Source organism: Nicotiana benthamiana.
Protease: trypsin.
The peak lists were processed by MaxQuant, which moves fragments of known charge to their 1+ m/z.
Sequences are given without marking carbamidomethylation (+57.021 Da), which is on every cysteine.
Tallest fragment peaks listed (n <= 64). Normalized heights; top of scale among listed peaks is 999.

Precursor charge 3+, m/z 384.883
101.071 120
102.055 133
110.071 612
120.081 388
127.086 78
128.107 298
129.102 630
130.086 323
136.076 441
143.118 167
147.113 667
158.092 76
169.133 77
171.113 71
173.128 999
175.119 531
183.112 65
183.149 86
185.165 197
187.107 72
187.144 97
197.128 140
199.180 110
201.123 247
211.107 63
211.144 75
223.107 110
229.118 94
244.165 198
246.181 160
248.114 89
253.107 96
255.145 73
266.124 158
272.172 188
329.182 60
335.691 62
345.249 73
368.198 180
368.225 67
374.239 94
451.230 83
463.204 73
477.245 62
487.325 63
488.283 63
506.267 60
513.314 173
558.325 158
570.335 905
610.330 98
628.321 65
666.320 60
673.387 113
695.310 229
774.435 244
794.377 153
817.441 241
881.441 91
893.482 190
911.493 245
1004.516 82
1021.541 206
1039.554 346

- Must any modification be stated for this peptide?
  No, there is none to report.

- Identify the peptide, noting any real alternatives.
    IGAHTNVDVVK, 0.99

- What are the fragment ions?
  147.113 y1, 246.181 y2, 345.249 y3, 173.128 y3++, 673.387 y6, 774.435 y7, 911.493 y8, 1039.554 y10, 171.113 b2, 129.102 y1-H2O, 130.086 y1-NH3, 893.482 y8-H2O, 1021.541 y10-H2O, 143.118 a2, 266.124 internal GAH, 110.071 immonium H

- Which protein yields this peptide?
  Uncharacterized protein LOC104230494 isoform X1 (LOC104230494, A0A1U7X565, Nicotiana sylvestris), residues 112 to 122 (shared; other genes: 1).

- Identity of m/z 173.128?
  m/z 173.128 represents y3++, namely the last 3 residues (VVK), charge 2+.

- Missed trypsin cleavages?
  None present.

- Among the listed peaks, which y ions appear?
  y1, y2, y3, y6, y7, y8 and y10.